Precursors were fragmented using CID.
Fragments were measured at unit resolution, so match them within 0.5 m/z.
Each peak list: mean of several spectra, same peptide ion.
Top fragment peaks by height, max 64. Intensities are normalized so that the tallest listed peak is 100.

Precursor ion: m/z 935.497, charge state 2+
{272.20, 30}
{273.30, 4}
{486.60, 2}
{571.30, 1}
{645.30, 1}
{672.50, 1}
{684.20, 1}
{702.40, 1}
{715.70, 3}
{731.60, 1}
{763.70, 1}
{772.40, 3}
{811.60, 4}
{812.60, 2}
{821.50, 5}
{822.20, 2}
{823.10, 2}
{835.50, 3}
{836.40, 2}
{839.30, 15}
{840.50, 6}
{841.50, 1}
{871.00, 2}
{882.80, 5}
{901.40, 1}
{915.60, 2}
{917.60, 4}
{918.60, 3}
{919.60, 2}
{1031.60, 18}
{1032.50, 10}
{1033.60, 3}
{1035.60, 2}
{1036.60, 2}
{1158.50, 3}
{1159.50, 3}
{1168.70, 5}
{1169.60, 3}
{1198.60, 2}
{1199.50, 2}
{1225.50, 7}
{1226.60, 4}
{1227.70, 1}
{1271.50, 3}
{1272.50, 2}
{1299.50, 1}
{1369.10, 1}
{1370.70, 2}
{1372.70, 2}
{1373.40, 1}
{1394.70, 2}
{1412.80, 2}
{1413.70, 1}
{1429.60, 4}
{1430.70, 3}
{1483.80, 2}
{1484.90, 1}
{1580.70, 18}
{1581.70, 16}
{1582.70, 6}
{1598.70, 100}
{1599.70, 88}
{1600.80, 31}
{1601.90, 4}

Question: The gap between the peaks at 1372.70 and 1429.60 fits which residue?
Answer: The peaks are 56.90 apart, matching glycine (G) with residue mass 57.02.

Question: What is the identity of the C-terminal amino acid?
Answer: Arginine, R.

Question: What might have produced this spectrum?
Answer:
1) EVVIGFGHPVYTIADPR	0.99

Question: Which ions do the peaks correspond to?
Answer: b15 (1598.70); b15 13C (1599.70); y2 (272.20); b15-H2O (1580.70); y9 (1031.60); b15-H2O 13C (1581.70); b8 (839.30); y9 13C (1032.50); y11 (1225.50); y11 13C (1226.60); y13 (1429.60); y13 13C (1430.70); y7 (835.50); a12 (1271.50); b10 (1035.60); b13 (1412.80); b11 (1198.60); b11 13C (1199.50); y12 (1372.70); y7 13C (836.40); b10 13C (1036.60); b13 13C (1413.70); b6 (645.30)